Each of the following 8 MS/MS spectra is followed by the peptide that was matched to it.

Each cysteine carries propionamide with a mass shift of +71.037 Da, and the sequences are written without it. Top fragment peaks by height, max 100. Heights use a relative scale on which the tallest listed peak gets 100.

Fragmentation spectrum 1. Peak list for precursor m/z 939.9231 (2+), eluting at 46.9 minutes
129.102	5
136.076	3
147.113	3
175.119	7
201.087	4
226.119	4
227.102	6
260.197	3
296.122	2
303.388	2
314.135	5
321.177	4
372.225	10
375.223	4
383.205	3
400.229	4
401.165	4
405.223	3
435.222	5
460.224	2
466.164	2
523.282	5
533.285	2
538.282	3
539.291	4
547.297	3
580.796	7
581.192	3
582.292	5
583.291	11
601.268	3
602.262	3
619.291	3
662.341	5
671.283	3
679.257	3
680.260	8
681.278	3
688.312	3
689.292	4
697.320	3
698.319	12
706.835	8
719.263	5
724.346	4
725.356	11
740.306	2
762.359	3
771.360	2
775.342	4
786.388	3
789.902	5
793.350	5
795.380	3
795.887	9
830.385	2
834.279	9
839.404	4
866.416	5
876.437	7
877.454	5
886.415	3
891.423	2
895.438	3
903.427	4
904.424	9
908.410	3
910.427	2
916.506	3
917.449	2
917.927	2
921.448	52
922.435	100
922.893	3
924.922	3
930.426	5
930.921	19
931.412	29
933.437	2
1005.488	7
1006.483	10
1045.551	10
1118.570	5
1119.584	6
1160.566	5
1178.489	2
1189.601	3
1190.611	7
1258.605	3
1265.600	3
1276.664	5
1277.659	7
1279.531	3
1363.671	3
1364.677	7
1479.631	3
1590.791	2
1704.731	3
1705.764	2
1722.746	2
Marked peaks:
- imm. Y, 136.076
- y1, 175.119
- y3-NH3, 383.205
- y3, 400.229
- y8^2, 523.282
- y4, 547.297
- y9^2, 580.796
- y11-NH3^2, 698.319
- y11^2, 706.835
- b6, 719.263
- b12^2, 740.306
- y12-H2O^2, 762.359
- y12^2, 771.360
- b7, 834.279
- y7, 916.506
- precursor-H2O^2, 930.921
- precursor-NH3^2, 931.412
- y8, 1045.551
- y9, 1160.566
- y10-NH3, 1258.605
- b12, 1479.631
- b14, 1704.731
Possible peptides:
1) SYSEHDDERVNFPQR (0.99)

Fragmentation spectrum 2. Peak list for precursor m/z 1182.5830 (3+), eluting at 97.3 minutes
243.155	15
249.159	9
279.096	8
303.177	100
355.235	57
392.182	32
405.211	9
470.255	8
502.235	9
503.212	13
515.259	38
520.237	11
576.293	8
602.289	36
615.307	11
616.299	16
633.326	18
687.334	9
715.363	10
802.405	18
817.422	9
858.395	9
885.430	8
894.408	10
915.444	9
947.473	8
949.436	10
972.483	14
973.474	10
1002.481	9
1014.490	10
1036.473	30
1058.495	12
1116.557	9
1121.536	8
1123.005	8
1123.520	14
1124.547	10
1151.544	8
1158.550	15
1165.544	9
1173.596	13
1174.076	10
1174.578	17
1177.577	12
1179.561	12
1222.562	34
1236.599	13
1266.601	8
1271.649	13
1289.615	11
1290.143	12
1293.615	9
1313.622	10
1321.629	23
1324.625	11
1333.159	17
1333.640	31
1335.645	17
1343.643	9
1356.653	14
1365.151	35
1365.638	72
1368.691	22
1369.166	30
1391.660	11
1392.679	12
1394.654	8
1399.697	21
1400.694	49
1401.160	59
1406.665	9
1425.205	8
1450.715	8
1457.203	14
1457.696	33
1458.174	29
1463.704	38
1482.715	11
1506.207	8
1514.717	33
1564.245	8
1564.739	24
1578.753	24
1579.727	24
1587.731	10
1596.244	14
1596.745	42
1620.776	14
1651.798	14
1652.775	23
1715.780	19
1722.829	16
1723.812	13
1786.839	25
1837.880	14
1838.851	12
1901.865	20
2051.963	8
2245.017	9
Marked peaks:
- YD internal, 279.096
- y2, 303.177
- b3, 355.235
- LYD internal, 392.182
- QLY internal, 405.211
- y4, 515.259
- QLYD internal, 520.237
- y5, 602.289
- b5-H2O, 615.307
- b5-NH3, 616.299
- b5, 633.326
- y6, 715.363
- y7, 802.405
- y15^2, 858.395
- y8, 949.436
- y9, 1036.473
- y19^2, 1058.495
- y20^2, 1123.005
- y10-CH4SO, 1158.550
- y21^2, 1179.561
- y10, 1222.562
- b24-H2O^2, 1290.143
- y24^2, 1321.629
- y11, 1335.645
- y25-NH3^2, 1356.653
- y25^2, 1365.151
- y26-H2O^2, 1391.660
- y13-CH4SO, 1399.697
- y12, 1406.665
- y27-CH4SO^2, 1425.205
- y27^2, 1457.203
- y27^2 isotope, 1457.696
- y13, 1463.704
- y28-CH4SO^2, 1482.715
- y28-NH3^2, 1506.207
- y28^2, 1514.717
- y29-CH4SO^2, 1564.245
- b29^2, 1564.739
- y14, 1578.753
- y29-NH3^2, 1587.731
- y29^2, 1596.244
- y29^2 isotope, 1596.745
- y30^2, 1652.775
- y15, 1715.780
- y16-CH4SO, 1722.829
- y16, 1786.839
- y17, 1901.865
- y20, 2245.017
Possible peptides:
1) LQLYDLASGNLLETIDAHDGALWSM(+15.99)SLSPDQR (0.99)

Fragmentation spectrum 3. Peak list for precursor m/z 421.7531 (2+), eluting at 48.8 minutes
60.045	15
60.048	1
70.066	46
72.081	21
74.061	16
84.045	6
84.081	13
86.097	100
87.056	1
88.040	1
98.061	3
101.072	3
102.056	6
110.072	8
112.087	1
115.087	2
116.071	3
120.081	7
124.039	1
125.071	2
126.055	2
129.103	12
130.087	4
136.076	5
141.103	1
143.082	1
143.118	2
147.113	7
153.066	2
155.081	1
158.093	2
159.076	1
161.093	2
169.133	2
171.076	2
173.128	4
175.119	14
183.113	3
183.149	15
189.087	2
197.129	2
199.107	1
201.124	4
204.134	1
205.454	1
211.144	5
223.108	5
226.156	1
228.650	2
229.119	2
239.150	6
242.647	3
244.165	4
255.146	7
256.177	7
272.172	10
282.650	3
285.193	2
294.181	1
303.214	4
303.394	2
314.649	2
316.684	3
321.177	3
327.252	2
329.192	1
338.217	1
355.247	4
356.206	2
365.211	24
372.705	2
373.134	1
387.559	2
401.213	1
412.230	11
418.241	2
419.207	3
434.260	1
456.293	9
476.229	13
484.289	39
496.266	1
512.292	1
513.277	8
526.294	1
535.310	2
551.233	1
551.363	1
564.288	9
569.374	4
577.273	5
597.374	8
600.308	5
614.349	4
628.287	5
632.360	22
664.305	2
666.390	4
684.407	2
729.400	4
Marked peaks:
- imm. S, 60.045
- imm. P, 70.066
- imm. T, 74.061
- imm. K-NH3, 84.081
- imm. L/I, 86.097
- y1-H2O, 129.103
- y1-NH3, 130.087
- y1, 147.113
- a2, 183.149
- b2, 211.144
- y6^2, 316.684
- y3, 321.177
- y7-H2O^2, 356.206
- y7^2, 365.211
- y4, 434.260
- y5, 535.310
- y6-H2O, 614.349
- y6, 632.360
Possible peptides:
1) LPPTLSSK (0.99)

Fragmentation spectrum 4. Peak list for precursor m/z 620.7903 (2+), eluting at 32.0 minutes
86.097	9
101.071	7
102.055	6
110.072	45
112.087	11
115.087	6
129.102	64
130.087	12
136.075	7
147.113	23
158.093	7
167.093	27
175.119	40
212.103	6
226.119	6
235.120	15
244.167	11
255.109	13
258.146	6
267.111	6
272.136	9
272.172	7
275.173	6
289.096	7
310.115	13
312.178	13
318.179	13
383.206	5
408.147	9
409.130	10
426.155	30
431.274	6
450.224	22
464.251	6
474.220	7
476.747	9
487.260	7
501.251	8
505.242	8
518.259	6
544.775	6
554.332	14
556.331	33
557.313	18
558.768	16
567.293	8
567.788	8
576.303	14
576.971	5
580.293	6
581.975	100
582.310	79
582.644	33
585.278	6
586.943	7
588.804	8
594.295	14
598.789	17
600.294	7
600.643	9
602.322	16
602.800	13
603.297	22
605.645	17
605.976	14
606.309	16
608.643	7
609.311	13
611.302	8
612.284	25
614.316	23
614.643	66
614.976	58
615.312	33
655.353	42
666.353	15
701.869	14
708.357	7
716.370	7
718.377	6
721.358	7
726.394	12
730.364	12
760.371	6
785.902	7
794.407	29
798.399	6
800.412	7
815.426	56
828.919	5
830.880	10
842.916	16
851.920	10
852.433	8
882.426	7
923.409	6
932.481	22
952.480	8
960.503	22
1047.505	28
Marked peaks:
- imm. L/I, 86.097
- imm. E, 102.055
- imm. H, 110.072
- y1-H2O, 129.102
- y1-NH3, 130.087
- y1, 147.113
- b2, 289.096
- y3, 318.179
- b3-H2O, 408.147
- b3-NH3, 409.130
- b3, 426.155
- y9^2, 476.747
- y5, 518.259
- precursor-NH3^2, 612.284
- y6-NH3, 614.316
- y7, 718.377
- y8-NH3, 798.399
- y8, 815.426
- b8, 923.409
- y9, 952.480
Possible peptides:
1) CNHPSLAEGNK (0.99)

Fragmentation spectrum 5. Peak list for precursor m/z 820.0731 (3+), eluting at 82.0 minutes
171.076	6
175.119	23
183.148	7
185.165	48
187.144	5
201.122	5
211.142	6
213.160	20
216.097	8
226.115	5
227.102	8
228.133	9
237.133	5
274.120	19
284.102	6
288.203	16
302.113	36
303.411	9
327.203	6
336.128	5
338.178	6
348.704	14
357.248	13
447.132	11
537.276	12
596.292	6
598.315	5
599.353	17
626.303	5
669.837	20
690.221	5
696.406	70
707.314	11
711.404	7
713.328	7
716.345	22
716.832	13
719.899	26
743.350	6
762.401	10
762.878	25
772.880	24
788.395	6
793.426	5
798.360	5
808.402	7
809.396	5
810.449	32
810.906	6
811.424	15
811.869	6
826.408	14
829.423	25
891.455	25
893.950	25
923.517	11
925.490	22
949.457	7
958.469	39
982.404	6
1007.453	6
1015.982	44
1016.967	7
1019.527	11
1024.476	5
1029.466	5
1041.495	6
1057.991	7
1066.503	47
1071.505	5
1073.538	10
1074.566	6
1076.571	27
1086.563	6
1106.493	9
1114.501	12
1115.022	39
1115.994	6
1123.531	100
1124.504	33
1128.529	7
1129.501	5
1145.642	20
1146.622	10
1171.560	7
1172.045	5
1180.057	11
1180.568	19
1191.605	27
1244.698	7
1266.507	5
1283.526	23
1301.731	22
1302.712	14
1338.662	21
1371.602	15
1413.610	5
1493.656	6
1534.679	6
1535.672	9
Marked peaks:
- y1, 175.119
- a2, 185.165
- b2, 213.160
- y2, 288.203
- b3, 327.203
- y8^2, 537.276
- y11^2, 716.345
- y12^2, 772.880
- y13^2, 829.423
- y14^2, 893.950
- y15-H2O^2, 949.457
- y15^2, 958.469
- y16-NH3^2, 1007.453
- y16^2, 1015.982
- y17-NH3^2, 1057.991
- y17^2, 1066.503
- y18-NH3^2, 1115.022
- y18^2, 1123.531
- y9-NH3, 1171.560
- y19^2, 1180.057
- y19^2 isotope, 1180.568
Possible peptides:
1) VLNTDEELINEDERELEELR (0.99)

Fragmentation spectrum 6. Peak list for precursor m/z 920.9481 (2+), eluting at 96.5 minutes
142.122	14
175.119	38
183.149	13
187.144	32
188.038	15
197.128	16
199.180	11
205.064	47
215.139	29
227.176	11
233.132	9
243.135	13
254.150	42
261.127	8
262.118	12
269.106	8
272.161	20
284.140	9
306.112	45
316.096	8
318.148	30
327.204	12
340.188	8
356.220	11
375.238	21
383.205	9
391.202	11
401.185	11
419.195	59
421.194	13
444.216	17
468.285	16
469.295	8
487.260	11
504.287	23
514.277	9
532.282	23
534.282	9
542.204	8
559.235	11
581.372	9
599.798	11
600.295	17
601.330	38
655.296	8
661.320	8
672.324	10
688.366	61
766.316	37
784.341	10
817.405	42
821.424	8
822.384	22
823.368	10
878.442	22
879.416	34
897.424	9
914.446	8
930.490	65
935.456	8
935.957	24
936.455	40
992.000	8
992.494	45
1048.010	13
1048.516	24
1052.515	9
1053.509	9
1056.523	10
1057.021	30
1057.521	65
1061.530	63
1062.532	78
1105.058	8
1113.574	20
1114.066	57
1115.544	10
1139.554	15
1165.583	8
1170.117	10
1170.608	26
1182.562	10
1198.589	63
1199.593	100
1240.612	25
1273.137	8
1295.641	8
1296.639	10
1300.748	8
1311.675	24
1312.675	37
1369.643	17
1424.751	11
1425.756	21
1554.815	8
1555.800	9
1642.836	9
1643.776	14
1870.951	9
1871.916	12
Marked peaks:
- y1, 175.119
- b2, 262.118
- y7, 766.316
- y8, 879.416
- y9, 992.494
- y10, 1139.554
- y11, 1240.612
- y12, 1369.643
Possible peptides:
1) FNPIETFLLGSCASDR (0.90)

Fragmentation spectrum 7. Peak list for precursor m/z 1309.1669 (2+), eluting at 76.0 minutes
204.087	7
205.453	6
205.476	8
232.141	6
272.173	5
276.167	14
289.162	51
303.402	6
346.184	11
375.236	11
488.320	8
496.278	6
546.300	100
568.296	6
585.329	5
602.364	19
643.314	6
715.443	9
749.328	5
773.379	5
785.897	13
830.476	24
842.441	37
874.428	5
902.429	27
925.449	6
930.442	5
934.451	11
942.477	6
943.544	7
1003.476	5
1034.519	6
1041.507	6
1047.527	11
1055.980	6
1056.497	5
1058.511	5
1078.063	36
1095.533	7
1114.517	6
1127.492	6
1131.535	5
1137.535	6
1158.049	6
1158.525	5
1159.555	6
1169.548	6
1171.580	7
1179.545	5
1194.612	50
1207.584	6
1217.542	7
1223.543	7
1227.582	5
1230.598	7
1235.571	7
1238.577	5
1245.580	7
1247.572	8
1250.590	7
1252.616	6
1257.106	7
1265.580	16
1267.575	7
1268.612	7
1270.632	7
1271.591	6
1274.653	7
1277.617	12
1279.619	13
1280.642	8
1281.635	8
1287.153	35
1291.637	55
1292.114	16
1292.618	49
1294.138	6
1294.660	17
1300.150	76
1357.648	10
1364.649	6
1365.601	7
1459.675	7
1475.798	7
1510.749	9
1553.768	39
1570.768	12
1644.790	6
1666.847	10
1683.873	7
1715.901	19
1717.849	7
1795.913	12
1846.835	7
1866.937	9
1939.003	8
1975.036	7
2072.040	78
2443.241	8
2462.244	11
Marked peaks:
- y2, 232.141
- y3, 289.162
- y4, 346.184
- y6, 546.300
- y7-H2O, 643.314
- y16^2, 785.897
- y17^2, 842.441
- y10, 902.429
- b9, 934.451
- y19^2, 942.477
- y11-NH3, 1041.507
- b10, 1047.527
- y22^2, 1078.063
- y12-NH3, 1169.548
- y13-NH3, 1270.632
- precursor-H2O^2, 1300.150
- y14-NH3, 1357.648
- y16-NH3, 1553.768
- y16, 1570.768
- y17-NH3, 1666.847
- y17, 1683.873
- b16, 1715.901
- b17-NH3, 1795.913
- y19-NH3, 1866.937
- b19-H2O, 1939.003
- b20, 2072.040
- b25, 2443.241
Possible peptides:
1) YIGESLAAELPVSTQRPGSDTVGGGR (0.90)

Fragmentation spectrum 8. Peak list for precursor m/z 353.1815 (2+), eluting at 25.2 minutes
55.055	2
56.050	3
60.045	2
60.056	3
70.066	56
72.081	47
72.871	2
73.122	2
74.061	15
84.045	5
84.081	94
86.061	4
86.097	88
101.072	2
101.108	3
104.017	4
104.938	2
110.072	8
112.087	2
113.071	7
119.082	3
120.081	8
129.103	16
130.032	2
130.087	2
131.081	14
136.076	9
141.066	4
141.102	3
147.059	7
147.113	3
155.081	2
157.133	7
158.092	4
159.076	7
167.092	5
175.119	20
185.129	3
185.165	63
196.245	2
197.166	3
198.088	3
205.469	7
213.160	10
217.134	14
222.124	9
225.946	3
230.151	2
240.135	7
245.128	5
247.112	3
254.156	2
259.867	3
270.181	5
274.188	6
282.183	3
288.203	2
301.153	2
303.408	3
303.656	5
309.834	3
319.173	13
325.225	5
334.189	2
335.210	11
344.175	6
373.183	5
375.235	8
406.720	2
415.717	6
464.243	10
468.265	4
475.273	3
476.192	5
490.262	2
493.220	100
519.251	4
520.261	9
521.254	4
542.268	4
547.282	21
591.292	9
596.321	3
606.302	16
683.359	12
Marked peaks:
- imm. S, 60.045
- imm. T, 74.061
- imm. L/I, 86.097
- imm. R-NH3, 112.087
- a2, 131.081
- b2-H2O, 141.066
- y1-NH3, 158.092
- b2, 159.076
- y1, 175.119
- b3-H2O, 198.088
- y2, 288.203
- precursor-H2O^2, 344.175
- y3, 375.235
- y4, 490.262
- y5, 547.282
Possible peptides:
1) GTGDSLR (0.95)

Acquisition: Sample species: Homo sapiens. Sample details: material: anti-Flag immunoprecipitate from whole-cell lysate; extract: Flag affinity pull-down, SDS-PAGE gel bands. Protein cleavage by trypsin. The instrument was Q Exactive HF, and the fragmentation method was HCD.